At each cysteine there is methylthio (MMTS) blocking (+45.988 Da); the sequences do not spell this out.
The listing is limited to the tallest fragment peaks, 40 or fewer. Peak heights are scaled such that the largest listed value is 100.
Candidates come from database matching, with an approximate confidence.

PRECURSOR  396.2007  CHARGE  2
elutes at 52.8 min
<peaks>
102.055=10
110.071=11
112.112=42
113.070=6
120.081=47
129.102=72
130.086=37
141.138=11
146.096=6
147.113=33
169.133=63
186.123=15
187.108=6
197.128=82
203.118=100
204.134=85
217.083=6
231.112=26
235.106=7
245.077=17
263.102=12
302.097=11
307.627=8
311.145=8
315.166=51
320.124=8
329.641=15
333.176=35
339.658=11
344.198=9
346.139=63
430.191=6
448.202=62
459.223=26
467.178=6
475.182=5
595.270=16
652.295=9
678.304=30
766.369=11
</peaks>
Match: (+26.02)-LGFDEGK, 0.85
Modifications: an acetaldehyde adduct on the N-terminus | Calculated monoisotopic mass: 790.3861 Da | Precursor mass error: +0.9 ppm | Bonds covered: 6 of 6 | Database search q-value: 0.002 | Measured neutral mass: 790.387 Da | Residues the ladder does not order: none
Peak identities: 204.134 -> y(2); 197.128 -> b(2); 129.102 -> y(1)-H2O; 169.133 -> a(2); 448.202 -> y(4); 315.166 -> y(3)-H2O; 120.081 -> imm. F; 112.112 -> a(1); 130.086 -> y(1)-NH3; 333.176 -> y(3); 147.113 -> y(1); 459.223 -> b(4); 245.077 -> DE internal; 595.270 -> y(5); 186.123 -> y(2)-H2O; 263.102 -> FD internal; 302.097 -> DEG internal; 102.055 -> imm. E; 652.295 -> y(6); 344.198 -> b(3); 320.124 -> GFD internal; 235.106 -> FD-CO internal; 217.083 -> DE-CO internal; 187.108 -> y(2)-NH3; 430.191 -> y(4)-H2O

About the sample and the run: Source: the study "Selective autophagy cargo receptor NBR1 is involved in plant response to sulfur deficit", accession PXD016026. This one is from Arabidopsis thaliana. Conditions of this sample: treatment: sulfur sufficient. Digestion enzyme: trypsin. Instrument: LTQ Orbitrap Velos (fragmentation by HCD).